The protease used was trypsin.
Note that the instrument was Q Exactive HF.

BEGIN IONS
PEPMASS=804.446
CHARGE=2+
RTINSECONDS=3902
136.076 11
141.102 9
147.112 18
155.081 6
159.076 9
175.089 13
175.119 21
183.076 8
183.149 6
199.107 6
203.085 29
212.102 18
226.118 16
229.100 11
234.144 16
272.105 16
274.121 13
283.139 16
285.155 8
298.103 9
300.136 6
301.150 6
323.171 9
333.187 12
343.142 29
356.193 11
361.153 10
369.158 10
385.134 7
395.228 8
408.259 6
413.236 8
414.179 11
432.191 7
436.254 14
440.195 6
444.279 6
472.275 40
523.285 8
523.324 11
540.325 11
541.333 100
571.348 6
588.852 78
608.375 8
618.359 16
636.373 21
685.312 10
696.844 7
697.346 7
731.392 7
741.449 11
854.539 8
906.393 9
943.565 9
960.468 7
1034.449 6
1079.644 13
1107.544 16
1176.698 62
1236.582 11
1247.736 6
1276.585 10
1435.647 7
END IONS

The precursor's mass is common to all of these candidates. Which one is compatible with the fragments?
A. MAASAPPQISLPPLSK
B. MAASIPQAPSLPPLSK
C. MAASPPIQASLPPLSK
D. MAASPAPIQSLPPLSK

Answer: A
A count of matched b and y ions gives 15 for A, 9 for B, 9 for C and 11 for D.

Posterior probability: 99%
Peak identities: y1 = 147.112, y2 = 234.144, y4 = 444.279, y5 = 541.333, y7 = 741.449, y8 = 854.539, y10 = 1079.644, y10(2+) = 540.325, y11 = 1176.698, y11(2+) = 588.852, y12 = 1247.736, b2 = 203.085, b3 = 274.121, b4 = 361.153, b5 = 432.191, y5-H2O = 523.324, b4-H2O = 343.142, b5-H2O = 414.179, a2 = 175.089, int(AS) = 159.076, int(PQ) = 226.118, int(AASA) = 301.150, int(PPQ) = 323.171, int(SLPP) = 395.228, int(PPQI) = 436.254, int(PPQIS) = 523.285, int(PPQISL) = 636.373
Another precursor seems to contribute: SEREFQEQLESAR [z=2] - y1 = 175.119, y3 = 333.187, b7 = 906.393, y8 = 960.468, b8 = 1034.449, y9 = 1107.544, y10 = 1236.582, b10 = 1276.585